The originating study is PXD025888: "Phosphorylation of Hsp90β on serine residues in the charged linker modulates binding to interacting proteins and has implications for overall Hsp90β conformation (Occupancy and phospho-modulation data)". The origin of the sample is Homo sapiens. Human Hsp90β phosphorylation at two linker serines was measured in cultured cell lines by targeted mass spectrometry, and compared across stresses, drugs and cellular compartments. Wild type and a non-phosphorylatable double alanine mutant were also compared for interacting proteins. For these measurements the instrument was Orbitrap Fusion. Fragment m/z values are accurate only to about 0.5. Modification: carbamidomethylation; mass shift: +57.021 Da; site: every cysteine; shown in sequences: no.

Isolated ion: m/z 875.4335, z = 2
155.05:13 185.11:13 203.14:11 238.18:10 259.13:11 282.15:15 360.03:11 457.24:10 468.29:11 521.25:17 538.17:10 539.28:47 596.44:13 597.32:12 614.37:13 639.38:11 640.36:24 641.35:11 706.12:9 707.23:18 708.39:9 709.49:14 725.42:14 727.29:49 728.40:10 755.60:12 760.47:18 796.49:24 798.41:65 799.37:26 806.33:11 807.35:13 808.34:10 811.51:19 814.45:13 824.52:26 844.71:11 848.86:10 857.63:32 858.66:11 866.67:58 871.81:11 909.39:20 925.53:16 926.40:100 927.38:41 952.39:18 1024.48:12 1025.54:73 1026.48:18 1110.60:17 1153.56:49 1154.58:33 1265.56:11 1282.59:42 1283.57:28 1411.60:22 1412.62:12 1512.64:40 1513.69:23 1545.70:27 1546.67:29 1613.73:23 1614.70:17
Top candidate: K(+8.01)TTEEQVQASTPCPR(+10.01) 99%
Elemental formula: C58[13C]12H118N16[15N]6O27S
Theoretical neutral mass: 1748.8482 Da
Mass error: +2.4 ppm
Protein: Ribosome biogenesis protein BOP1 (BOP1, Q14137)
Order not shown by the fragments: P12-C13
Fragment assignments: 926.40 y8, 1025.54 y9, 798.41 y7, 866.67 p-H2O 2+, 727.29 y6, 1153.56 y10, 539.28 y4, 1282.59 y11, 927.38 y8 isotope, 1512.64 y13, 1154.58 y10 isotope, 1283.57 y11 isotope, 799.37 y7 isotope, 824.52 b7, 640.36 y5, 1513.69 y13 isotope, 1613.73 y14, 1411.60 y12, 909.39 y8-NH3, 1026.48 y9 isotope, 952.39 b8, 1614.70 y14 isotope, 1110.60 b10, 521.25 y4-H2O, 282.15 y2, 725.42 b6, 185.11 y1, 807.35 b7-NH3 or y14 2+, 1412.62 y12 isotope, 597.32 b5, 1265.56 y11-NH3, 641.35 y5 isotope, 468.29 b4, 806.33 b7-H2O, 238.18 b2, 728.40 y6 isotope